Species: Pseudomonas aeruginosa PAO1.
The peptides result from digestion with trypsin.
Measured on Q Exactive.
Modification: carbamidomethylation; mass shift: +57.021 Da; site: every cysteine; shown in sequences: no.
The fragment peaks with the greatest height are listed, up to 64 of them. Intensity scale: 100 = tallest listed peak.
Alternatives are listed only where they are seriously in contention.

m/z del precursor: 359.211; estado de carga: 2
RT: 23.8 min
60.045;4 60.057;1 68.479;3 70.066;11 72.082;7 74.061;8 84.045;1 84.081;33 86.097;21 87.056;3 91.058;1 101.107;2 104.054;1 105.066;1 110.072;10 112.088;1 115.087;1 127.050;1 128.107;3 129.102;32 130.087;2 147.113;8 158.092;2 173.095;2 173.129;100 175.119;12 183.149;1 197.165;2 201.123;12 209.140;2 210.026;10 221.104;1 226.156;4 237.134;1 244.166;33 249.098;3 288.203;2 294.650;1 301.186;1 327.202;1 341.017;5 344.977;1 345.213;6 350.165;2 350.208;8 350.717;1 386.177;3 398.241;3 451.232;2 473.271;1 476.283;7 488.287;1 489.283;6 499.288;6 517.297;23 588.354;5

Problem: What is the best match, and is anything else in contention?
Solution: SITATPK - very likely

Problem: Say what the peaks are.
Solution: {"147.113": "y1", "244.166": "y2", "345.213": "y3", "517.297": "y5", "201.123": "b2", "129.102": "y1-H2O", "130.087": "y1-NH3", "226.156": "y2-H2O", "327.202": "y3-H2O", "398.241": "y4-H2O", "499.288": "y5-H2O", "60.045": "a1", "173.129": "a2", "350.208": "prec-H2O^2", "70.066": "imm. P", "74.061": "imm. T", "84.081": "imm. K-NH3", "86.097": "imm. L/I", "101.107": "imm. K"}

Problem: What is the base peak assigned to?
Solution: The signal at m/z 173.129 is annotated a2: the first 2 residues (SI), charge 1+, minus CO.

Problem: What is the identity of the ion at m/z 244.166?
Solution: For m/z 244.166, the assignment is y2: the last 2 residues (PK), charge 1+.

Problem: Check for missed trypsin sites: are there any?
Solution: No.

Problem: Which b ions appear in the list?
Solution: b2.